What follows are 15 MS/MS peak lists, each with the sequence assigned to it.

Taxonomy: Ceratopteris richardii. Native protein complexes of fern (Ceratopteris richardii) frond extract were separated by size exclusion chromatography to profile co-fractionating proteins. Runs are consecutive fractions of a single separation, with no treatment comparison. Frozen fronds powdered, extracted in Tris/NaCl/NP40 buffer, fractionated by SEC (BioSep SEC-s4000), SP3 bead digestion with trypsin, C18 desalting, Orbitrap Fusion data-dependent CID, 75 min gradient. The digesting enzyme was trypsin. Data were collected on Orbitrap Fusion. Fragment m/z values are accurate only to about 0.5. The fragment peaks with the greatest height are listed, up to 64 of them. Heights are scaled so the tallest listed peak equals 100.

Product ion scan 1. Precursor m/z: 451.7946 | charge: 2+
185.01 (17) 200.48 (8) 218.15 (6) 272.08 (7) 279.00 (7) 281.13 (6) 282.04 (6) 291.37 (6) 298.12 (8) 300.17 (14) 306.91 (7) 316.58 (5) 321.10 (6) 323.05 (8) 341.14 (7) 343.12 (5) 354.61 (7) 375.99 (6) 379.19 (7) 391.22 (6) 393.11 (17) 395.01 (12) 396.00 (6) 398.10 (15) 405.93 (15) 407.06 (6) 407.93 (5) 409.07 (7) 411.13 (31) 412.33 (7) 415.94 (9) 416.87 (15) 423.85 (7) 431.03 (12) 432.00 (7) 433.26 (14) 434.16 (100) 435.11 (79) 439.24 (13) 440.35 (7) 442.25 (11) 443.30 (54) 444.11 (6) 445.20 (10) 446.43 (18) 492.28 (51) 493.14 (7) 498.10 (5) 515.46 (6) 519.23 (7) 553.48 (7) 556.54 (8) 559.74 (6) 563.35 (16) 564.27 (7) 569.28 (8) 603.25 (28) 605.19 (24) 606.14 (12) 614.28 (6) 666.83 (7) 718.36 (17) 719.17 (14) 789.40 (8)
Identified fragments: 185.01 (b2), 298.12 (b3), 393.11 (b4-H2O), 411.13 (b4), 412.33 (b4 M+1), 492.28 (y4), 493.14 (y4 M+1), 605.19 (y5), 606.14 (y5 M+1), 718.36 (y6), 789.40 (y7)
Best hit: IAILGFIR
Assignment confidence: confident, 98%
Also possible: -

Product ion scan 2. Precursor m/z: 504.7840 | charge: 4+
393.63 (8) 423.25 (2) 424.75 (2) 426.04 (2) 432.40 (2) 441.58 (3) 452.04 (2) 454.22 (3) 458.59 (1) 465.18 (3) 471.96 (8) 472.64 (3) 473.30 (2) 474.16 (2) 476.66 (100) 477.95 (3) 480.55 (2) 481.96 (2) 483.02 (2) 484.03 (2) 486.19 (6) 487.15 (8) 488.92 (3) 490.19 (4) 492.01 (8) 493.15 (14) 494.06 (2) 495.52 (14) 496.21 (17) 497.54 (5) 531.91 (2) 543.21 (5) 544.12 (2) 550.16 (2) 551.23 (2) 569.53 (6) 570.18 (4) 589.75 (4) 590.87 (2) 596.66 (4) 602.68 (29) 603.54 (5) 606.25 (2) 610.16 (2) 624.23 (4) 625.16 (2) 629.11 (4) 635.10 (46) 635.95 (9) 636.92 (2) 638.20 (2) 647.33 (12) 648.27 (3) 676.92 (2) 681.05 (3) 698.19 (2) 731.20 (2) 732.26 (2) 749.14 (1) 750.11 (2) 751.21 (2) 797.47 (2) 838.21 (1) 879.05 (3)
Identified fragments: 393.63 (y11^3), 543.21 (y5), 544.12 (y5 M+1), 602.68 (y17^3), 635.10 (y18^3), 647.33 (y12^2)
Best hit: IPVISNVDAKPHSDPSVIK
Assignment confidence: confident, 99%
Also possible: -

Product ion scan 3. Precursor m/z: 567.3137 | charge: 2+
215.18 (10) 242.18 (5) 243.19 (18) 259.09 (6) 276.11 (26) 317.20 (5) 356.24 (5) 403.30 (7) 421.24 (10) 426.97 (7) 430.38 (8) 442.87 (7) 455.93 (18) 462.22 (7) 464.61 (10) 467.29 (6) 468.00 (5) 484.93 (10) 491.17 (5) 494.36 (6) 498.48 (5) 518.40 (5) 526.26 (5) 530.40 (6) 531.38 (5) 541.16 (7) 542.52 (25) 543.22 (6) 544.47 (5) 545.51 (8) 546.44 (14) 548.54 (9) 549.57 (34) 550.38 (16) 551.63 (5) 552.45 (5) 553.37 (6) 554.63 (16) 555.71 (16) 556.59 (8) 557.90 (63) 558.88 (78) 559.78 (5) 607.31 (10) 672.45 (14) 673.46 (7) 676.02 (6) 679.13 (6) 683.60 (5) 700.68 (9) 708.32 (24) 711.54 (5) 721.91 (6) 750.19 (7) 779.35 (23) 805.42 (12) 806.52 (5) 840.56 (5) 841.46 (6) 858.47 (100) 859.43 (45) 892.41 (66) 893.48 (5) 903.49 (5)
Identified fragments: 242.18 (y2-H2O), 243.19 (y2-NH3), 259.09 (b2-NH3), 276.11 (b2), 317.20 (y3), 430.38 (y4), 462.22 (b4), 484.93 (y9-H2O^2), 557.90 (p-H2O^2), 672.45 (y6), 673.46 (y6 M+1), 840.56 (y8-H2O), 841.46 (y8-NH3), 858.47 (y8), 859.43 (y8 M+1)
Best hit: FQGELEIGLK
Assignment confidence: confident, 99%
Also possible: -

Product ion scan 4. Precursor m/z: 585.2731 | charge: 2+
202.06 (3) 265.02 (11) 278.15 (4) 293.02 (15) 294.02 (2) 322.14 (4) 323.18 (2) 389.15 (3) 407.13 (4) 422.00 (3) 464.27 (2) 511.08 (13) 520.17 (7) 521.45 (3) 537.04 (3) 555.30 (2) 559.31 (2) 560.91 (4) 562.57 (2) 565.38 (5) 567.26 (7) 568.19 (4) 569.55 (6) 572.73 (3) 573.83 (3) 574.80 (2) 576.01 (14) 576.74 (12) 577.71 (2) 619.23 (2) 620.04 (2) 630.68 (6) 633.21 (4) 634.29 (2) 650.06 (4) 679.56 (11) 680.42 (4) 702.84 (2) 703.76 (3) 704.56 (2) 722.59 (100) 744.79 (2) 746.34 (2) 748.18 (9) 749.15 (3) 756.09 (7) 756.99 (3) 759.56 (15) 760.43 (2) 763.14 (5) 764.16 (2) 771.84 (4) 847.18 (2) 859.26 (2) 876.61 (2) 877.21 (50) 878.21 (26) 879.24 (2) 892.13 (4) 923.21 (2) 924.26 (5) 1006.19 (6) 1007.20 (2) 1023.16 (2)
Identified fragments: 265.02 (a2), 278.15 (y2), 293.02 (b2), 407.13 (y3), 422.00 (b3), 520.17 (y4), 537.04 (b4), 576.01 (p-H2O^2), 633.21 (y5), 650.06 (b5), 748.18 (y6), 749.15 (y6 M+1), 763.14 (b6), 764.16 (b6 M+1), 859.26 (y7-H2O), 877.21 (y7), 878.21 (y7 M+1), 892.13 (b7), 1023.16 (b8)
Best hit: YEEDILEMK
Assignment confidence: confident, 99%
Also possible: -

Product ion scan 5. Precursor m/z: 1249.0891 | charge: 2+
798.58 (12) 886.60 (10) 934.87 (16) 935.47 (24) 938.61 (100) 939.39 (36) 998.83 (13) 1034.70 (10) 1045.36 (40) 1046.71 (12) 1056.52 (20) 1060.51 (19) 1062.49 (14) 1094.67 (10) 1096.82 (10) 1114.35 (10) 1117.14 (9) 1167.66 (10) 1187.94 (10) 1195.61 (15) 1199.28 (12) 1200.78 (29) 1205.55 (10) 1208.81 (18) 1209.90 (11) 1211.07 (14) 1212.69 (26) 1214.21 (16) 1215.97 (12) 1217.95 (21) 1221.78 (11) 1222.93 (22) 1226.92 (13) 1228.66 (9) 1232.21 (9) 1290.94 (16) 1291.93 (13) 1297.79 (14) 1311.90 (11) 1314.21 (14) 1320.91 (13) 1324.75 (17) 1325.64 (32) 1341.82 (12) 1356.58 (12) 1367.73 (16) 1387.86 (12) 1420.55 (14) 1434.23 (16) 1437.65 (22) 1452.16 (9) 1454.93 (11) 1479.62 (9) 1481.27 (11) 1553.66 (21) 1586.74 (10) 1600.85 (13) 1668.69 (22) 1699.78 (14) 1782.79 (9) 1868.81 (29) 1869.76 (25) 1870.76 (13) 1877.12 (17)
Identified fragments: 798.58 (y7), 1060.51 (y9), 1205.55 (y22^2), 1324.75 (b13), 1367.73 (y12), 1437.65 (b14), 1553.66 (y14), 1600.85 (b15), 1668.69 (y15), 1699.78 (b16), 1782.79 (b17-H2O)
Best hit: SLADDLTIDADGHIYVTDTYNGK
Assignment confidence: fairly confident, 90%
Also possible: -

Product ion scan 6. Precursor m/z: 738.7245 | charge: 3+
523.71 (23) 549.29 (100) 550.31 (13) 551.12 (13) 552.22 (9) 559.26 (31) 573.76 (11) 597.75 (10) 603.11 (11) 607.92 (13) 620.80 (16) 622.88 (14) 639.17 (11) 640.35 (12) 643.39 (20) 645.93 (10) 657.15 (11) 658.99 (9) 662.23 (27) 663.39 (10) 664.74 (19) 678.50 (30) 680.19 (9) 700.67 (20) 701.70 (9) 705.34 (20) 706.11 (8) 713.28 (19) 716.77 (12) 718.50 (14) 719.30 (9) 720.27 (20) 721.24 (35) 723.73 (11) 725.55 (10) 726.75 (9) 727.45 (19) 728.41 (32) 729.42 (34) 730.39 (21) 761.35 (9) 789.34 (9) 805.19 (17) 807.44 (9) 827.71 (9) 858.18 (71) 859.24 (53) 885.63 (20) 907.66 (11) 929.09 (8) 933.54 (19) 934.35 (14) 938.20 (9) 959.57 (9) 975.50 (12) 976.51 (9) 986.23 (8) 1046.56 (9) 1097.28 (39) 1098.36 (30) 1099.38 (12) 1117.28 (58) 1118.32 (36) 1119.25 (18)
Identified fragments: 549.29 (y10^2), 559.26 (b10^2), 643.39 (b12^2), 662.23 (y5), 663.39 (y5 M+1), 705.34 (y13^2), 761.35 (y6), 805.19 (b7), 858.18 (y7), 929.09 (y8), 1097.28 (y10), 1098.36 (y10 M+1), 1117.28 (b10), 1118.32 (b10 M+1)
Best hit: EDFTQAIQLAPAAPVPYLNR
Assignment confidence: fairly confident, 90%
Also possible: -

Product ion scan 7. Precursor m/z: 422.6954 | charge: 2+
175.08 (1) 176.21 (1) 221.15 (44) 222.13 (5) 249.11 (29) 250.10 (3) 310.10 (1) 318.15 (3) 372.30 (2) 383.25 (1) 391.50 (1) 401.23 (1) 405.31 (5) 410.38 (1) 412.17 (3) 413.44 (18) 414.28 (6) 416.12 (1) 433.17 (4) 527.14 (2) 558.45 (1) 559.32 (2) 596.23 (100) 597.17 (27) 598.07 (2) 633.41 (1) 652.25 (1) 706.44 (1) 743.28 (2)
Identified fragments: 221.15 (a2), 249.11 (b2), 318.15 (y3), 412.17 (b3), 413.44 (p-H2O^2), 433.17 (y4), 527.14 (b4), 596.23 (y5), 597.17 (y5 M+1), 743.28 (y6)
Best hit: TFYDGNK
Assignment confidence: confident, 99%
Also possible: -

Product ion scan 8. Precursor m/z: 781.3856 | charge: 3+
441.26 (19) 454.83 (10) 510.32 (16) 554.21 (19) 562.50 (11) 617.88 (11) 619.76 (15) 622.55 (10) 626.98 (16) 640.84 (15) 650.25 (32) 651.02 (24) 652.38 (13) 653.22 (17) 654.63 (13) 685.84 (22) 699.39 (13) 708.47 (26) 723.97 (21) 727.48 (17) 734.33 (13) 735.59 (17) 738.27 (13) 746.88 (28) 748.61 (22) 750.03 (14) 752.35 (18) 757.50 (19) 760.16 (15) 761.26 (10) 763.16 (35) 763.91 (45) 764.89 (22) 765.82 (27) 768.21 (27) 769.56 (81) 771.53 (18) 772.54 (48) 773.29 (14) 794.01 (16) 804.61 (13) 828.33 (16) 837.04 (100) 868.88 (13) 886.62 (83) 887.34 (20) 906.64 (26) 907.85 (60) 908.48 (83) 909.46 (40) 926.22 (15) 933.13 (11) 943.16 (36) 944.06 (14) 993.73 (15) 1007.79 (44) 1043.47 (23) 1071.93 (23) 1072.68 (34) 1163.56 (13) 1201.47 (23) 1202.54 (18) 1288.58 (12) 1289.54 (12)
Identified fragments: 441.26 (b4-NH3), 454.83 (y8^2), 510.32 (y4), 562.50 (y10^2), 626.98 (y11^2), 652.38 (b6-H2O), 708.47 (y12^2), 757.50 (b13-H2O^2), 837.04 (y14^2), 886.62 (y15^2), 908.48 (y8), 909.46 (y8 M+1), 943.16 (y16^2), 1007.79 (y17^2), 1071.93 (y18^2)
Best hit: QAEELVQEYESKPSVDYSLK
Assignment confidence: confident, 99%
Also possible: -

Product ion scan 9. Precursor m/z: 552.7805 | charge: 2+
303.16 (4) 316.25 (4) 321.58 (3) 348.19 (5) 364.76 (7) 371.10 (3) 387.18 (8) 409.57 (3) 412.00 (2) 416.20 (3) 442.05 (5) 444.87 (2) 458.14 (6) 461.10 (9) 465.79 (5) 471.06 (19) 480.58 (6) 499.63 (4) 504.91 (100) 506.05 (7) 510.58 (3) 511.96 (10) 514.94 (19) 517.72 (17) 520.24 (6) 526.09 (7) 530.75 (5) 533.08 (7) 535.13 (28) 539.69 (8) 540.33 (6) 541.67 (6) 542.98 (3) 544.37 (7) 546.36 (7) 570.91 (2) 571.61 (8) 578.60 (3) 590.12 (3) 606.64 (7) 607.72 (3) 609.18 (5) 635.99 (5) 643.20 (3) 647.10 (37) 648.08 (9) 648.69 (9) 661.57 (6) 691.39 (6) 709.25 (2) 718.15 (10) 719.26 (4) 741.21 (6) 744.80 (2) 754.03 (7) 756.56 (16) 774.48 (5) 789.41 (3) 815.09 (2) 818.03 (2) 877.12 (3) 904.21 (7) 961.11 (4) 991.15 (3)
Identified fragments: 458.14 (b5), 533.08 (y5-NH3), 647.10 (y6), 648.08 (y6 M+1), 718.15 (y7), 719.26 (y7 M+1), 904.21 (y9)
Best hit: SLDAAPSSQTK
Assignment confidence: fairly confident, 90%
Also possible: -

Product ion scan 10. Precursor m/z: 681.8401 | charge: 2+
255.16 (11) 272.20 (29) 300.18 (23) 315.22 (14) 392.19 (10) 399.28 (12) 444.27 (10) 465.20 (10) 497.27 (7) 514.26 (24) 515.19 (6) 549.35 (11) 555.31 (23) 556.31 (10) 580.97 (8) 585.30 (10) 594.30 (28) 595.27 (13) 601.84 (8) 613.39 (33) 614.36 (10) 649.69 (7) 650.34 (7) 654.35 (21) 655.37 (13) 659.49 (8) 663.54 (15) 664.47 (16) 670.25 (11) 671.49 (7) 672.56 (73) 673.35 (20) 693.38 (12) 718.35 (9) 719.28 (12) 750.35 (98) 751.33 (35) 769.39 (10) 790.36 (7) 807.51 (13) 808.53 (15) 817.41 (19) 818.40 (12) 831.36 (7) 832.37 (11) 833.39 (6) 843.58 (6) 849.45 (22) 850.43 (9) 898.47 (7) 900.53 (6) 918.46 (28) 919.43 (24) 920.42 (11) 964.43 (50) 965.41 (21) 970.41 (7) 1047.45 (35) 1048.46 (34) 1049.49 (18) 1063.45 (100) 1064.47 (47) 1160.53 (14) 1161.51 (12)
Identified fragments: 272.20 (a2), 300.18 (b2), 399.28 (b3), 465.20 (y4), 497.27 (b4-NH3), 514.26 (b4), 515.19 (b4 M+1), 585.30 (a5), 594.30 (y5), 613.39 (b5), 614.36 (b5 M+1), 670.25 (b6), 672.56 (p-H2O^2), 693.38 (y6), 750.35 (y7), 751.33 (y7 M+1), 769.39 (b7), 831.36 (y8-H2O), 832.37 (y8-NH3), 833.39 (y8-NH3 M+1), 849.45 (y8), 850.43 (y8 M+1), 898.47 (b8), 964.43 (y9), 965.41 (y9 M+1), 1063.45 (y10), 1064.47 (y10 M+1)
Best hit: WIVDVGVENM[Oxidation]GK
Assignment confidence: confident, 99%
Also possible: -

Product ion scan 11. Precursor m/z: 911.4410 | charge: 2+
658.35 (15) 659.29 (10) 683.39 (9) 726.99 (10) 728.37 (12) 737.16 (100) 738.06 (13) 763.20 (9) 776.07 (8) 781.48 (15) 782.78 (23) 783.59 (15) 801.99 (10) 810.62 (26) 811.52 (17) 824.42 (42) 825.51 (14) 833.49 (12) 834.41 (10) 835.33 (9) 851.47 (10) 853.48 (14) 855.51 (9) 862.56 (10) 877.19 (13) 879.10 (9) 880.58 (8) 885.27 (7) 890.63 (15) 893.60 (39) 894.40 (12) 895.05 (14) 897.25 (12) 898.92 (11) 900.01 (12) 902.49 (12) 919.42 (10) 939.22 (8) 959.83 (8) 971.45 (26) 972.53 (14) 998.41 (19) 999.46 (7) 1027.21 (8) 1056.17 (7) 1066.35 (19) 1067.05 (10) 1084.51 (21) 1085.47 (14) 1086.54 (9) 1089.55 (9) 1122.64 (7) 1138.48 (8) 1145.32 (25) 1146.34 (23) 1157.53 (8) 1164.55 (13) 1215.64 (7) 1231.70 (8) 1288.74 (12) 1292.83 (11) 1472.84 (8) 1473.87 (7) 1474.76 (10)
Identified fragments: 737.16 (y14^2), 824.42 (y8), 825.51 (y8 M+1), 851.47 (b8), 902.49 (p-H2O^2), 971.45 (y9), 972.53 (y9 M+1), 998.41 (b9), 999.46 (b9 M+1), 1084.51 (y10), 1085.47 (y10 M+1), 1138.48 (b11-H2O), 1231.70 (y11), 1288.74 (y12), 1472.84 (y14), 1473.87 (y14 M+1)
Best hit: SDFPSGFLFGTITSSMK
Assignment confidence: fairly confident, 90%
Also possible: -

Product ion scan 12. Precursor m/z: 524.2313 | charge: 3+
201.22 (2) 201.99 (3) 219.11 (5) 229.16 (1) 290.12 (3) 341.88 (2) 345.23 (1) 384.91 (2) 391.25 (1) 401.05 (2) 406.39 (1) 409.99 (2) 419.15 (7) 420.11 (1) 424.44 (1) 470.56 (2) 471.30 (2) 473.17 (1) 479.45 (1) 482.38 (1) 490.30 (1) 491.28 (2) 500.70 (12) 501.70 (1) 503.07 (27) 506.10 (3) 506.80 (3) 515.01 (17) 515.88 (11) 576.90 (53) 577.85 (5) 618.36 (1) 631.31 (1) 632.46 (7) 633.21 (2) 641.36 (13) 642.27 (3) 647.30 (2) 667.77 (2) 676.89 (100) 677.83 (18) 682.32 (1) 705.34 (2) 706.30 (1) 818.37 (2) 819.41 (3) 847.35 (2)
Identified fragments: 219.11 (b2), 290.12 (b3), 341.88 (y6^2), 401.05 (b4-H2O), 419.15 (b4), 420.11 (b4 M+1), 500.70 (y13^3), 576.90 (y10^2), 632.46 (y11-H2O^2), 641.36 (y11^2), 676.89 (y12^2)
Best hit: AM[Oxidation]AEPDEEAEHGLR
Assignment confidence: confident, 99%
Also possible: -

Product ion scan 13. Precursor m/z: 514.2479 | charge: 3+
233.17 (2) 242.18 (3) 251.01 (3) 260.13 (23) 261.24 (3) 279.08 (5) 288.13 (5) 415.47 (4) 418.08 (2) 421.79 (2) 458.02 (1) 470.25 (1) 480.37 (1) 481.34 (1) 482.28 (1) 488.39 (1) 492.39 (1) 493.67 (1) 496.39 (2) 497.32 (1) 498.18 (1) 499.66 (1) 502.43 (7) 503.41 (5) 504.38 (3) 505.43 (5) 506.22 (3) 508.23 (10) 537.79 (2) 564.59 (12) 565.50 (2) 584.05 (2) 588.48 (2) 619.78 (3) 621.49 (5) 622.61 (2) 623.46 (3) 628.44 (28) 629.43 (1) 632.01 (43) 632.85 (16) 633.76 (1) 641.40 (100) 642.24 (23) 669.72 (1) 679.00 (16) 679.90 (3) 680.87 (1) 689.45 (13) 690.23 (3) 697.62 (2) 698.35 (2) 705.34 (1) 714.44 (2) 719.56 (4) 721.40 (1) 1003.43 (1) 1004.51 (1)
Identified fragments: 242.18 (y2-H2O), 251.01 (a2), 260.13 (y2), 279.08 (b2), 508.23 (p-H2O^3), 537.79 (y9^2), 588.48 (y10^2), 632.01 (y11^2), 641.40 (b11^2)
Best hit: YDSTHGVYKDDIK
Assignment confidence: confident, 99%
Also possible: -

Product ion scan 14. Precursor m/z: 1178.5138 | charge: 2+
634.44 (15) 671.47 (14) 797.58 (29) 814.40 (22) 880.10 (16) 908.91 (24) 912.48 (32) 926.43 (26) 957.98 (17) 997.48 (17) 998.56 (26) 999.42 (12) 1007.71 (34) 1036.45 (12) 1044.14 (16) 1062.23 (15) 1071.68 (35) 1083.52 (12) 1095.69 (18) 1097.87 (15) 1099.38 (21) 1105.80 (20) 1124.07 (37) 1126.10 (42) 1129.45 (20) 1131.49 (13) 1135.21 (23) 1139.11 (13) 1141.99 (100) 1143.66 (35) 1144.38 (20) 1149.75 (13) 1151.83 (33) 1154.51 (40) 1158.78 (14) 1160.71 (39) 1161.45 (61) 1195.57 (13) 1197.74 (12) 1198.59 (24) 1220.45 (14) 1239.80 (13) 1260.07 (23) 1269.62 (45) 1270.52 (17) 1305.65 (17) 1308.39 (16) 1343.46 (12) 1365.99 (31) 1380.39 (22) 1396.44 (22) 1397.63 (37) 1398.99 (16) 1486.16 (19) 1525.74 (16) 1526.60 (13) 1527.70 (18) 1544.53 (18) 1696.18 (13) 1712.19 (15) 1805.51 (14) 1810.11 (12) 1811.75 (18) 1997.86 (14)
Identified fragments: 634.44 (y6), 814.40 (b10-NH3), 926.43 (y8), 997.48 (y9), 1126.10 (y10), 1131.49 (a13), 1396.44 (y13), 1525.74 (y14), 1526.60 (y14 M+1)
Best hit: QSGASTGGNAEQAAEAEYEDAATK
Assignment confidence: fairly confident, 90%
Also possible: -

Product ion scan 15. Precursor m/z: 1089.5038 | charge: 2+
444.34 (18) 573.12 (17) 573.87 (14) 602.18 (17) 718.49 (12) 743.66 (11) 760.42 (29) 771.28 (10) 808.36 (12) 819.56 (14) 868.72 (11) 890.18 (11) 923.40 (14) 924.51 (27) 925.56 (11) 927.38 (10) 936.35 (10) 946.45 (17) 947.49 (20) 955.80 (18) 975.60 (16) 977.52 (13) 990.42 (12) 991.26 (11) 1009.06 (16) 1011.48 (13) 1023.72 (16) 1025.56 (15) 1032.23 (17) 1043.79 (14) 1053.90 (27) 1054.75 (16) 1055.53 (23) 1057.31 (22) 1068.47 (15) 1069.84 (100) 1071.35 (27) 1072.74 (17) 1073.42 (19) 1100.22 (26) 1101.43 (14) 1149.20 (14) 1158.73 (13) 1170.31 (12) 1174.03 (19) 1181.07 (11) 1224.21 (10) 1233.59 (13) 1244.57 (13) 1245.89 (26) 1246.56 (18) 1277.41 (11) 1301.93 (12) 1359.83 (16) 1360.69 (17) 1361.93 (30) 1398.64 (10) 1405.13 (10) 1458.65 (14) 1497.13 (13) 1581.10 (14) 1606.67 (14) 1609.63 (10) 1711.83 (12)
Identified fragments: 444.34 (b3), 573.12 (b4), 819.56 (b6), 946.45 (y8), 1244.57 (y11), 1359.83 (y12), 1360.69 (y12 M+1), 1458.65 (y13), 1606.67 (b13-NH3)
Best hit: [Acetyl]-SWQEFVDGQLMMELTHGK
Assignment confidence: fairly confident, 90%
Also possible: -